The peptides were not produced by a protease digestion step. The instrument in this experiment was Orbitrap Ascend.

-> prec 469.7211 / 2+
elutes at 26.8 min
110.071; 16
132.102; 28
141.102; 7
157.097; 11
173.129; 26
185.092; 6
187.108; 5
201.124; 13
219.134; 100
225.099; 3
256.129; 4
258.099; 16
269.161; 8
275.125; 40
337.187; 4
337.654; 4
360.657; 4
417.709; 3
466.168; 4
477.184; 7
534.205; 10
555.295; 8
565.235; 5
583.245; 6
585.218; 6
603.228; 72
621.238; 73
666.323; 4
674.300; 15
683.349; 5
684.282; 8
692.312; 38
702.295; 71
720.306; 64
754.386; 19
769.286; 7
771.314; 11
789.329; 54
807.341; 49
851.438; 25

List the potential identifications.
HHSDGSVSL
Confidence: almost certain

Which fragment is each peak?
132.102 = y1, 219.134 = y2, 275.125 = b2, 477.184 = b4, 534.205 = b5, 621.238 = b6, 720.306 = b7, 360.657 = b7(2+), 807.341 = b8, 201.124 = y2-H2O, 603.228 = b6-H2O, 702.295 = b7-H2O, 789.329 = b8-H2O, 692.312 = a7, 187.108 = SV internal, 225.099 = HS internal, 110.071 = Imm-H